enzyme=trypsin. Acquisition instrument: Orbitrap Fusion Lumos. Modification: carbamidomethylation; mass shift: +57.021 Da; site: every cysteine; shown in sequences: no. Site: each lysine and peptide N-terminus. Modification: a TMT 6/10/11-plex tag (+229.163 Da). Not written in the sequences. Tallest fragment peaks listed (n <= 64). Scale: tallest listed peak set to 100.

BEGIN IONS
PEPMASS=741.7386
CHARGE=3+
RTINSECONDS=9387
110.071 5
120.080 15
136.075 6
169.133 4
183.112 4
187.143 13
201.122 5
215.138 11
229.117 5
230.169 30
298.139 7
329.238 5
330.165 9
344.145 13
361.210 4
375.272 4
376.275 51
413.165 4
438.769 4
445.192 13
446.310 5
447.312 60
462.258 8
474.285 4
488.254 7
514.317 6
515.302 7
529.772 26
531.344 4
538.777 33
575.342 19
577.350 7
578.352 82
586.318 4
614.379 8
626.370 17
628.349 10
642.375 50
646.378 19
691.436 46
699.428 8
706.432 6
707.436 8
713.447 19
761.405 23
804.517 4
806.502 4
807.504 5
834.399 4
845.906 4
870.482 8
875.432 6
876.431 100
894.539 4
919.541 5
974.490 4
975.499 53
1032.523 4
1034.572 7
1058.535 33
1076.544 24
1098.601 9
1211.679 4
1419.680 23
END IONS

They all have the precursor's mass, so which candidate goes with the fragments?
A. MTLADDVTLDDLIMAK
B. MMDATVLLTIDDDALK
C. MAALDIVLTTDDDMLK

(A)
Looking at matched b and y ions, we get 16 for A, 2 for B and 2 for C.

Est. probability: 0.99
Fragment annotation: int. VT-H2O at 183.11; int. TL-CO at 187.14; int. VT at 201.12; int. TL at 215.14; int. LD at 229.12; cleaved tag at 230.17; int. TLD at 330.17; int. LDD at 344.15; b1 at 361.21; y1 at 376.28; int. TLDD at 445.19; y2 at 447.31; b2 at 462.26; b3 at 575.34; y3 at 578.35; b4 at 646.38; y4 at 691.44; b5 at 761.41; y5 at 804.52; b6 at 876.43; y6 at 919.54; b7 at 975.50; y7 at 1034.57; b8-H2O at 1058.54; b8 at 1076.54; b11 at 1419.68